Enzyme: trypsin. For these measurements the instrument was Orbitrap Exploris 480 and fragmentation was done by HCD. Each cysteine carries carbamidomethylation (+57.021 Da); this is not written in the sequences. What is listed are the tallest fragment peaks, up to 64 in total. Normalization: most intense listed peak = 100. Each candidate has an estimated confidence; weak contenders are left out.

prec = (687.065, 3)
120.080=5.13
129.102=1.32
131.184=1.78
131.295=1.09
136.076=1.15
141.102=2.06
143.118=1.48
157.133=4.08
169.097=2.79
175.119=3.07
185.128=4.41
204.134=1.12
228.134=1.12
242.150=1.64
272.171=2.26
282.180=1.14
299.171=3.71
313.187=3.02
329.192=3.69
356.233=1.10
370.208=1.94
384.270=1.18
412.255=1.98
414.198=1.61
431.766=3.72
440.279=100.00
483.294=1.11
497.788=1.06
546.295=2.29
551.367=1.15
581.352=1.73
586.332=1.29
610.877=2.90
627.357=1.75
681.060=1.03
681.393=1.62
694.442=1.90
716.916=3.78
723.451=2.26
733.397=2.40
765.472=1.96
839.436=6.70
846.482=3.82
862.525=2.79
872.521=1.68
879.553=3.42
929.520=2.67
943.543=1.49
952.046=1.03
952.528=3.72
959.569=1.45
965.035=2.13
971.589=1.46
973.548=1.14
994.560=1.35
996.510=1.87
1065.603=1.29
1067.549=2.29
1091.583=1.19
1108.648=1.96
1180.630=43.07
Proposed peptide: IAATNRPDIIDPALLRPGR
Posterior probability: 70%
Runners-up: IAATNRPDILDPALLRPGR (confidence 30%)
Neutral mass: 2058.173 Da
Ion assignments (top candidate): 141.102 (int. PA-CO); 157.133 (a(2)); 169.097 (int. PA); 175.119 (y(1)); 185.128 (b(2)); 282.180 (int. PAL); 329.192 (y(3)); 356.233 (y(6)(2+)); 431.766 (y(8)-NH3(2+)); 440.279 (y(8)(2+)); 497.788 (y(9)(2+)); 551.367 (int. PALLR); 581.352 (y(5)-NH3); 610.877 (y(11)(2+)); 627.357 (b(6)); 681.060 (p-H2O(3+)); 681.393 (p-NH3(3+)); 716.916 (y(13)(2+)); 765.472 (y(7)-NH3); 839.436 (b(8)); 862.525 (y(8)-NH3); 879.553 (y(8)); 929.520 (y(17)-NH3(2+)); 952.528 (b(9)); 965.035 (y(18)-NH3(2+)); 973.548 (y(18)(2+)); 1065.603 (b(10)); 1180.630 (b(11))